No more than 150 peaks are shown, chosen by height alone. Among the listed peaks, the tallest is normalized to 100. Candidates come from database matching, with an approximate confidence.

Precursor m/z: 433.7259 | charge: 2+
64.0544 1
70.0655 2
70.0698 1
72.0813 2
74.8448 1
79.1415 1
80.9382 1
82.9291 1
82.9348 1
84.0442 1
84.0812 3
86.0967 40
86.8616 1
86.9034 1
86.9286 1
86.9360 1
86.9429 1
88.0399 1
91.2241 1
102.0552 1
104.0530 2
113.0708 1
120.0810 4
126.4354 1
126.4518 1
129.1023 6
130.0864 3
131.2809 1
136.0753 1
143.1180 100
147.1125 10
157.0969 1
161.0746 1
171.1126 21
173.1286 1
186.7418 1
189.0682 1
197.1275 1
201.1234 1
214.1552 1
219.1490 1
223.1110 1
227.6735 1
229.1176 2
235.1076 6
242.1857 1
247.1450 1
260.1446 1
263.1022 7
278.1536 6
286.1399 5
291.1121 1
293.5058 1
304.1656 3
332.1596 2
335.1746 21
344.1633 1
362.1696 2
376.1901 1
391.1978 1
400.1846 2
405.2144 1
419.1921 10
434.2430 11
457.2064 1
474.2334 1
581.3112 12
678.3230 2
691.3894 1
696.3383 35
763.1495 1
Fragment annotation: {"147.1125": "y1", "278.1536": "y2", "335.1746": "y3", "581.3112": "y5", "696.3383": "y6", "405.2144": "y7^2", "171.1126": "b2", "286.1399": "b3", "129.1023": "y1-H2O", "130.0864": "y1-NH3", "260.1446": "y2-H2O", "678.3230": "y6-H2O", "143.1180": "a2", "157.0969": "internal-VG", "161.0746": "internal-GM-CO", "189.0682": "internal-GM", "201.1234": "internal-LD-CO", "219.1490": "internal-FV-CO", "229.1176": "internal-LD", "235.1076": "internal-DF-CO", "247.1450": "internal-FV", "263.1022": "internal-DF", "304.1656": "internal-FVG", "362.1696": "internal-DFV", "419.1921": "internal-DFVG", "72.0813": "V immonium", "84.0812": "K-NH3 immonium", "86.0967": "L/I immonium", "88.0399": "D immonium", "104.0530": "M immonium", "120.0810": "F immonium"}
Interpretation: GLDFVGMK (0.99)
Mods: none | Chemical formula: C39H63N9O11S | Error: +0.5 ppm | Explained intensity: 90% | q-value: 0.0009 | Species: Sordaria macrospora | Order not fixed by the main ion series: F4-V5

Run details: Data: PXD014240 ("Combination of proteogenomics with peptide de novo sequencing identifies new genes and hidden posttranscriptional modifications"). The origin of the sample is Sordaria macrospora. Sample details: strain: R19027 (wild type); genotype: wild type; genome: PRJNA391581; material: mycelium; time: 7 days; medium: BMM liquid medium; method: trypsin digestion, pH 8. enzyme=trypsin.